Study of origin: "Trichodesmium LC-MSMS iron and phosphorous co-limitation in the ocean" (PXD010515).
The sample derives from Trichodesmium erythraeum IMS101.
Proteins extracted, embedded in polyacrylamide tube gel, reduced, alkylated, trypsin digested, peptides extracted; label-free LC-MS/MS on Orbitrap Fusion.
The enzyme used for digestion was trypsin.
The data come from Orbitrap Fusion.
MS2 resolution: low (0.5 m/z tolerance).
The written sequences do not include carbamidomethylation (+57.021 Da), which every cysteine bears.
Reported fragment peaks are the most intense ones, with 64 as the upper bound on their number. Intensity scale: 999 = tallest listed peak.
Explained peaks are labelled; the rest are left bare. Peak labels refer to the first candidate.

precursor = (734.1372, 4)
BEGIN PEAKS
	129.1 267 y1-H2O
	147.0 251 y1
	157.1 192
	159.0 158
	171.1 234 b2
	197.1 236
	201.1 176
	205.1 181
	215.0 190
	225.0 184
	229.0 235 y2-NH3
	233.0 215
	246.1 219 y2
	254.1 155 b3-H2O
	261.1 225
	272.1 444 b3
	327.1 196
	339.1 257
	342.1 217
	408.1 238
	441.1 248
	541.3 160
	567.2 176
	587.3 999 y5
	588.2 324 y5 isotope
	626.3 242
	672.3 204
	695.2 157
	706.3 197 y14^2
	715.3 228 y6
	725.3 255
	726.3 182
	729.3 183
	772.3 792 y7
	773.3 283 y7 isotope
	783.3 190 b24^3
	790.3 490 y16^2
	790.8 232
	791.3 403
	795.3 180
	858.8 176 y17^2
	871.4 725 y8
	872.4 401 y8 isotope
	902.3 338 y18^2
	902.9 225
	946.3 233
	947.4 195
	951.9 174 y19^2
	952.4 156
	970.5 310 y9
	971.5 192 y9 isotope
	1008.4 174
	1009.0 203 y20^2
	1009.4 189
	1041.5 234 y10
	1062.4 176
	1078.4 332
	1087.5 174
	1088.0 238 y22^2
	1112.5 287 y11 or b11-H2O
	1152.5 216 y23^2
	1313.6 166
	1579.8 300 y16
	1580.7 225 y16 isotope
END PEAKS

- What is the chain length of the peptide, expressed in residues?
  29 amino acid residues.

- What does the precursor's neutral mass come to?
  2932.520 Da, where the mass equals 4 times (m/z − 1.00728).

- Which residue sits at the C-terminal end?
  K, lysine.

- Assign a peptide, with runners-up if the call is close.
  LGTMEVESALVSHPAVAEAAVVGKPDEVK [99%]

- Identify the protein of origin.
  Acetyl-coenzyme A synthetase (acsA, Q112I3), residues 538 to 566.

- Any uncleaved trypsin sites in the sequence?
  None.